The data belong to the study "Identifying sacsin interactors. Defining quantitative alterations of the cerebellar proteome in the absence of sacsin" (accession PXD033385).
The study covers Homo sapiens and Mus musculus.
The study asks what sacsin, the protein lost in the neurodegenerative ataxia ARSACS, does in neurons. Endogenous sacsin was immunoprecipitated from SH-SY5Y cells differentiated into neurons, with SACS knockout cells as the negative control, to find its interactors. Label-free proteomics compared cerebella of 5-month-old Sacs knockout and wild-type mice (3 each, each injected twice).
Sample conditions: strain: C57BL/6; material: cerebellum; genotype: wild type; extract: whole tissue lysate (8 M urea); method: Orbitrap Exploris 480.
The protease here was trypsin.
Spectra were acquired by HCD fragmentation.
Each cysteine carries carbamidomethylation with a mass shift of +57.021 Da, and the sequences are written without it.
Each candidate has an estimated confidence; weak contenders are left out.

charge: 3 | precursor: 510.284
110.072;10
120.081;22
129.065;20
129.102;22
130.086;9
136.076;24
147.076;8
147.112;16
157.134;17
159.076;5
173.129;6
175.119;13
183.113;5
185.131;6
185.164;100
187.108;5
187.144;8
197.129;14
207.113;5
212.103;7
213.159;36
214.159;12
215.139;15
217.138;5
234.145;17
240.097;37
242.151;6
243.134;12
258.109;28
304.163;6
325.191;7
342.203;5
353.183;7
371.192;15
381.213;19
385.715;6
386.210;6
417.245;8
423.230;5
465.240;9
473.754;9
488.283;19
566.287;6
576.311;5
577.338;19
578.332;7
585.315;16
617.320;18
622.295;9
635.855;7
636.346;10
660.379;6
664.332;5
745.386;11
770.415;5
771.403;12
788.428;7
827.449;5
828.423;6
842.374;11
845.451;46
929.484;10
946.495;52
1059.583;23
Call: VLEQLTGQT[-18.0106]PVFSK - fairly high, 90%
Mods: dehydration on T9; Chemical formula: C70H113N17O21; Explained intensity: 70%; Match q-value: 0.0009; Taxon: Homo sapiens; Stretches of unproven order: V1-L2, P10-V11
Fragment assignments: 120.081 imm(F); 129.102 y1-H2O; 130.086 y1-NH3; 147.112 y1; 159.076 internal TG; 185.164 a2; 187.144 internal LT-CO; 197.129 internal PV; 212.103 internal QT[-18.0106]; 213.159 b2; 215.139 internal LT; 234.145 y2; 240.097 internal EQ-H2O; 242.151 internal QL; 243.134 internal LE; 258.109 internal EQ; 342.203 b3; 353.183 internal LEQ-H2O; 371.192 internal LEQ; 381.213 y3; 385.715 y7-H2O++; 386.210 y7-NH3++; 423.230 y8++; 465.240 y9-NH3++; 473.754 y9++; 577.338 y5; 585.315 y11-H2O++; 660.379 y6; 770.415 y7-H2O; 771.403 y7-NH3; 788.428 y7; 827.449 y8-H2O; 828.423 y8-NH3; 845.451 y8; 946.495 y9; 1059.583 y10